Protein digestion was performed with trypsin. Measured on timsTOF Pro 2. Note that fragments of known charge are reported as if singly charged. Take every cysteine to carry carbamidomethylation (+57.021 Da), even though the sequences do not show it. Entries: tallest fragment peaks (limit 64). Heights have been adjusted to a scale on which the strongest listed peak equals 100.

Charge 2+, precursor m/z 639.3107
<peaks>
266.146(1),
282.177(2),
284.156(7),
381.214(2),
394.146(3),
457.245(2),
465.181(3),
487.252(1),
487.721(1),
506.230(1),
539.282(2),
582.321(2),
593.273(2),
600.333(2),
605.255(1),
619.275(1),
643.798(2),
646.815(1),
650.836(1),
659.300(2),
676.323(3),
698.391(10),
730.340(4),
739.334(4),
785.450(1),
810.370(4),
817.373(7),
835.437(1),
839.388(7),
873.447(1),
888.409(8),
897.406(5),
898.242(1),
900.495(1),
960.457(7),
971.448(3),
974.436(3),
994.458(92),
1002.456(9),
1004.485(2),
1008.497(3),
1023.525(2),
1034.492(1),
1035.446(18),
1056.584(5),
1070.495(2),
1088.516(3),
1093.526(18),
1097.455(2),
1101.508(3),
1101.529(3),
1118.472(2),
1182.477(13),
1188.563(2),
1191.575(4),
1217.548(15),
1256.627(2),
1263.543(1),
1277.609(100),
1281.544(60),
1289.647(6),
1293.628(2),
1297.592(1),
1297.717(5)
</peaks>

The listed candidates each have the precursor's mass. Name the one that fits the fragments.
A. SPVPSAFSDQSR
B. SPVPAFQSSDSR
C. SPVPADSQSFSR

Final answer: A, SPVPSAFSDQSR. Ion matches (b and y): 8 for A, 5 for B and 5 for C.

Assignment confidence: 0.99
Interpreted peaks: 266.146 b_3-H2O+ | 381.214 b_4+ | 539.282 b_6+ | 605.255 internal PSAFSD | 739.334 y_6+ | 810.370 y_7+ | 888.409 b_9+ | 897.406 y_8+ | 994.458 y_9+ | 1093.526 y_10+ | 1277.609 parent+